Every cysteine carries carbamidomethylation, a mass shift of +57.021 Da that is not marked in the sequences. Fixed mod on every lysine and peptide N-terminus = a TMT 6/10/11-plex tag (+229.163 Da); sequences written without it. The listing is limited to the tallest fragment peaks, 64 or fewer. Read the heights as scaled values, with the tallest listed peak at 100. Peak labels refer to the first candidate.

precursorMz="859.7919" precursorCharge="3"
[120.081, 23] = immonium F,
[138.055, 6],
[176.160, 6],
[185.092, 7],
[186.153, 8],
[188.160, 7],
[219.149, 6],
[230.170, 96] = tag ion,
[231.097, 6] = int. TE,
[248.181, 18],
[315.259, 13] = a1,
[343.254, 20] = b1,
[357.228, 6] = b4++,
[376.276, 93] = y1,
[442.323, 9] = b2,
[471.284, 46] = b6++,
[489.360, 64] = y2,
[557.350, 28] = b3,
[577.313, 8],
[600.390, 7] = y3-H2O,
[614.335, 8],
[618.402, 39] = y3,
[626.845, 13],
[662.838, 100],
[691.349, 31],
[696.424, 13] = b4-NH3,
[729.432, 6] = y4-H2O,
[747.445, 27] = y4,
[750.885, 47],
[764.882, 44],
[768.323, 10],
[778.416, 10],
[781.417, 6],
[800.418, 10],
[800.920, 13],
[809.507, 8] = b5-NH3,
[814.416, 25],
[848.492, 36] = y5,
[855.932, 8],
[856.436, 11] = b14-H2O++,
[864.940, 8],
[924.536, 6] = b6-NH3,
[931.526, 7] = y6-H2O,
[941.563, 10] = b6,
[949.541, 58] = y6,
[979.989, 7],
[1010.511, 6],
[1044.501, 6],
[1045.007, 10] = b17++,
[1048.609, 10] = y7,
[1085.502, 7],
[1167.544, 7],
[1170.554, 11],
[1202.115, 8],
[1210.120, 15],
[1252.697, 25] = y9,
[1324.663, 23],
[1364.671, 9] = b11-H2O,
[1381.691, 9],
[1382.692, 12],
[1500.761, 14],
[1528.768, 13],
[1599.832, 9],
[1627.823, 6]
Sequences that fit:
  IVDRIDN[Ammonia-loss]DGDGFVTTEELK [about even, 40%]
  other [about even, 60%]

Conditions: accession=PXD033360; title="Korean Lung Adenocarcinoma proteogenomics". Species of origin: Homo sapiens. Sample conditions: material: lung tissue; clinical group: never-smoker lung adenocarcinoma without EGFR or ALK alteration; extract: tryptic peptides, high-pH reversed-phase fraction, global proteome; fraction: 22. Cleavage enzyme: trypsin. Acquisition: HCD on Q Exactive.